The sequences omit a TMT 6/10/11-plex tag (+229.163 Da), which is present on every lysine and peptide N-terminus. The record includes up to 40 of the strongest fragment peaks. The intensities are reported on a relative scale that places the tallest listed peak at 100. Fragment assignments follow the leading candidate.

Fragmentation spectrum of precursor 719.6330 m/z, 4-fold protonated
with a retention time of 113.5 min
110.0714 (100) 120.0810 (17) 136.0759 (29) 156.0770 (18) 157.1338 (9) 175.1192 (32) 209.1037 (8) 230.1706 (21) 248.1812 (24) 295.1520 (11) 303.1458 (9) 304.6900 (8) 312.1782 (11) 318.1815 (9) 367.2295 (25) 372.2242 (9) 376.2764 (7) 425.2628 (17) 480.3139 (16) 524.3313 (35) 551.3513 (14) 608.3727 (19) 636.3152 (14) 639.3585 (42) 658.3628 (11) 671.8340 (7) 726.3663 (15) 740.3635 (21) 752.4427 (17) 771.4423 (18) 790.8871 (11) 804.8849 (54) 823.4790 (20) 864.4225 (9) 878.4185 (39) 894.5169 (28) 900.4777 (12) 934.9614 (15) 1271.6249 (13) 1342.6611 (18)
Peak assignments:
175.1192	y1 +R
312.1782	y2 +H
425.2628	y3 +L
524.3313	y4 +V
639.3585	y5 +D
752.4427	y6 +L
823.4790	y7 +A
894.5169	y8 +A
367.2295	b1 +H
480.3139	b2 +L
551.3513	b3 +A
608.3727	b4 +G
304.6900	b4²⁺
771.4423	b5 +Y
900.4777	b6 +E
1271.6249	b9 +QQD
636.3152	b9²⁺
1342.6611	b10 +A
671.8340	b10²⁺
740.3635	b11²⁺ +H
804.8849	b12²⁺ +E
878.4185	b13²⁺ +F
934.9614	b14²⁺ +L
295.1520	y2-NH3
209.1037	int. AH
110.0714	imm(H)
120.0810	imm(F)
136.0759	imm(Y)
230.1706	cleaved tag
Peptide: HLAGYEQQDAHEFLIAALDVLHR
Probability correct: 0.99
Alternatives: nothing close
Elemental formula: C127[13C]4H200N35[15N]O37
Theoretical neutral mass: 2874.4980 Da
Precursor error: +1.7 ppm
Intensity explained: 84%
Cleavages seen: 20 of 22
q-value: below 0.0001
Protein: Ubiquitin carboxyl-terminal hydrolase 22 (USP22, Q9UPT9)
Position in protein: 254-276
Order taken from the database: Q7-D9

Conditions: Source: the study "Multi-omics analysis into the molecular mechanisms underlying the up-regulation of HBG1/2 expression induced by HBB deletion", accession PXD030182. The sample derives from Homo sapiens. Sample details: strain: HUDEP2; material: cells; mixed conditions: wild type and HBB knockout. The protein sample was treated with trypsin for digestion. Fragment spectra were generated by HCD and measured on LTQ Orbitrap.